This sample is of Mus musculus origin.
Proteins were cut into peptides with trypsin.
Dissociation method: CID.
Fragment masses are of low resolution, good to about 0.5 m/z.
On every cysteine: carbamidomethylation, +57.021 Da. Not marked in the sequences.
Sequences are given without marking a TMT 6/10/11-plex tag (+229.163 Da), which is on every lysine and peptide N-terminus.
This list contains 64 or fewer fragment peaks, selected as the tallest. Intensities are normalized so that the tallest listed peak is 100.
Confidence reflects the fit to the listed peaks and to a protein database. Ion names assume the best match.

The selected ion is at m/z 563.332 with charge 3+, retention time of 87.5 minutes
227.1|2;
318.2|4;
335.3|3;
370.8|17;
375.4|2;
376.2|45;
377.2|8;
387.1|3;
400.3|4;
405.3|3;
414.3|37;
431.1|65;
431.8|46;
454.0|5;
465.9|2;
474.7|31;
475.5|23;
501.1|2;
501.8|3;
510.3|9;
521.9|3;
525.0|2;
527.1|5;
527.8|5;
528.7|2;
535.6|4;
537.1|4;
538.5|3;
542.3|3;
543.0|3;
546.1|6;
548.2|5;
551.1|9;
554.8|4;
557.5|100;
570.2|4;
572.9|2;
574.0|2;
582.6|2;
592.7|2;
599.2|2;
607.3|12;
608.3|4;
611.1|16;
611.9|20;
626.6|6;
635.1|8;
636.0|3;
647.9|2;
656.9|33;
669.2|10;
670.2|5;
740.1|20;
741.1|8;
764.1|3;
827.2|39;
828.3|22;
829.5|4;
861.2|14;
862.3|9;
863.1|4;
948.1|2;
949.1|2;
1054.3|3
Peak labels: 370.8 -> b5^2; 376.2 -> y1; 377.2 -> y1 isotope; 414.3 -> b6^2; 431.1 -> y5^2; 474.7 -> y6^2; 510.3 -> y7^2; 527.1 -> b8^2; 551.1 -> y8-17^2 or y8-18^2; 557.5 -> parent-18^3; 570.2 -> b3; 607.3 -> b9^2 or y9-18^2; 635.1 -> y3; 636.0 -> y3 isotope; 656.9 -> b10^2; 669.2 -> b4; 670.2 -> b4 isotope; 740.1 -> b5; 741.1 -> b5 isotope; 764.1 -> y4; 827.2 -> b6; 828.3 -> b6 isotope; 861.2 -> y5; 862.3 -> y5 isotope
Candidate: NILVASPECVK
Confidence: 0.99
Modifications: only the fixed ones; Molecular formula: C69[13C]8H132N16[15N]2O21S; Theoretical neutral mass: 1686.9744 Da; Explained intensity: 70%; Cleavages seen: 7 of 10; Neutral mass: 1686.974 Da